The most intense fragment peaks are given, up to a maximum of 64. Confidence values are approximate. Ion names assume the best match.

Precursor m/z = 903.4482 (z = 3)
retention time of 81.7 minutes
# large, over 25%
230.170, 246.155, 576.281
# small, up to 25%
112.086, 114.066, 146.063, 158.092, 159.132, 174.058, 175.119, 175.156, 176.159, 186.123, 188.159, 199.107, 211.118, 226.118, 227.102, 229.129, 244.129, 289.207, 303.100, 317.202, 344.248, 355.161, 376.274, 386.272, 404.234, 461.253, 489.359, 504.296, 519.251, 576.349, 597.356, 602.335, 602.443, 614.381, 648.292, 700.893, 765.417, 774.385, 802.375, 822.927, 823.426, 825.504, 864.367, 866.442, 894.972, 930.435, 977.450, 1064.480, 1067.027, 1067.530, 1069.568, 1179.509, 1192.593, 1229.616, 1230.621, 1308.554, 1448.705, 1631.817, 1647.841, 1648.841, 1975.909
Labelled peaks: y2 = 246.155 | b4 = 576.281 | cleaved tag = 230.170 | y1 = 175.119 | y10 = 1064.480 | y5 = 519.251 | y1-NH3 = 158.092 | y2-NH3 = 229.129 | b1 = 317.202 | b7 = 930.435 | PEQ internal = 355.161 | y17²⁺ M+1 = 1067.530 | PE internal = 227.102 | y6 = 648.292 | b11²⁺ M+1 = 823.426 | b6 = 802.375 | PE-CO internal = 199.107 | b3 = 461.253 | b11²⁺ = 822.927 | y8 = 864.367 | b2 = 404.234 | immonium R-NH3 = 112.086 | PEQIK(+229.16) internal = 825.504 | y9 = 977.450 | y11 = 1179.509 | a6 = 774.385 | y17²⁺ = 1067.027 | b12²⁺ = 866.442 | a1 = 289.207 | K(+229.16)ED internal = 602.335 | b9²⁺ = 700.893 | y12 = 1308.554 | b10²⁺ = 765.417
Best match: (+229.16)-SSGDPEQIK(+229.16)EDSLSEESADAR [0.99]
PTMs: a TMT 6/10/11-plex tag on the N-terminus and a TMT 6/10/11-plex tag on K9 | Explained intensity: 67% | Bonds covered: 15 of 20 | Protein: Serine/threonine-protein kinase RIO2 (RIOK2, Q9BVS4) | Position in protein: 369-389 | Species: Homo sapiens

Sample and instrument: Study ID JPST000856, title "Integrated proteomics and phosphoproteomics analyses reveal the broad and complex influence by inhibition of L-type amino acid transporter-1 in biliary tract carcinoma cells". The sample was obtained from Homo sapiens. Cleaved with trypsin. Note that the instrument was Q Exactive.